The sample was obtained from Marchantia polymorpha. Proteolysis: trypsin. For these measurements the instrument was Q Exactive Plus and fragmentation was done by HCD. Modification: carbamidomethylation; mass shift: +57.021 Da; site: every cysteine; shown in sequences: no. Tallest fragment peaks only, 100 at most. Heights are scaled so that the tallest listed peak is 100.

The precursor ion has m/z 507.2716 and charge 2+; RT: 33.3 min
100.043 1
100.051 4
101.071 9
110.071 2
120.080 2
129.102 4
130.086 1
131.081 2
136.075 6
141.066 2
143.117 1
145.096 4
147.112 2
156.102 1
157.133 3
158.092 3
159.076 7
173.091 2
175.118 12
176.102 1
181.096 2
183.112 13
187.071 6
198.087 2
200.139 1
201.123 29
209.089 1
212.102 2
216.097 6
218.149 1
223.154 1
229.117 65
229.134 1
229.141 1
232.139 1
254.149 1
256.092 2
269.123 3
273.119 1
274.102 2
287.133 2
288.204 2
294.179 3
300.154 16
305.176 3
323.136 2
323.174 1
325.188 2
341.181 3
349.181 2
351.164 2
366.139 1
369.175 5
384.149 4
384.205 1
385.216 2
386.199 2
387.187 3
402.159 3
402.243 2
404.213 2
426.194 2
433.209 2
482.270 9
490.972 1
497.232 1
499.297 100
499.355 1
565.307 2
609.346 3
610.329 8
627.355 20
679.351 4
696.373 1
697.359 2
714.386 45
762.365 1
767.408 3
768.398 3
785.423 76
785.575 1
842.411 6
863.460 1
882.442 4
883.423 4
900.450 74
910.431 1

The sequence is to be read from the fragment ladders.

Precursor: m/z 507.2716; charge: 2+; neutral mass: 1012.529 Da.

y series read C-terminus first; origin at water plus a proton (19.018):
y1 175.118: +156.100 = R
y2 288.204: +113.086 = L/I
y3 402.243: +114.039 = N
y4 499.297: +97.054 = P
y5 627.355: +128.058 = Q
y6 714.386: +87.031 = S
y7 785.423: +71.037 = A
y8 900.450: +115.027 = D
End of the y ladder to MH+: 113.09 = L/I

The b series is read from the N-terminus and starts from a proton (1.007):
b2 229.117: +228.110 = a gap consistent with D + L/I, or E + V, or M + P
b3 300.154: +71.037 = A
b4 387.187: +87.033 = S

Matched to IDASQPNLR, 1012.530 Da calc. The ladders do not distinguish L from I.

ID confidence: firm, 99%
Annotation: y4 = 499.297, y7 = 785.423, y8 = 900.450, b2 = 229.117, y6 = 714.386, a2 = 201.123, y5 = 627.355, b3 = 300.154, y1 = 175.118, y4-NH3 = 482.270, Imm-Q = 101.071, y5-NH3 = 610.329, internal-AS = 159.076, internal-SQ = 216.097, internal-DA = 187.071, b4-H2O = 369.175, y8-NH3 = 883.423, y8-H2O = 882.442, y7-NH3 = 768.398, y7-H2O = 767.408, b4 = 387.187, y1-NH3 = 158.092, internal-DASQ = 402.159, internal-ASQ-H2O = 269.123, internal-SQ-H2O = 198.087, internal-PN = 212.102, internal-AS-CO = 131.081, y3 = 402.243, internal-DAS-H2O = 256.092, y6-NH3 = 697.359, internal-DAS = 274.102, internal-ASQ = 287.133, internal-PNL = 325.188, y6-NH3++ = 349.181, y2 = 288.204, internal-AS-H2O = 141.066, y3-NH3 = 385.216, b5-H2O = 497.232, y6-H2O = 696.373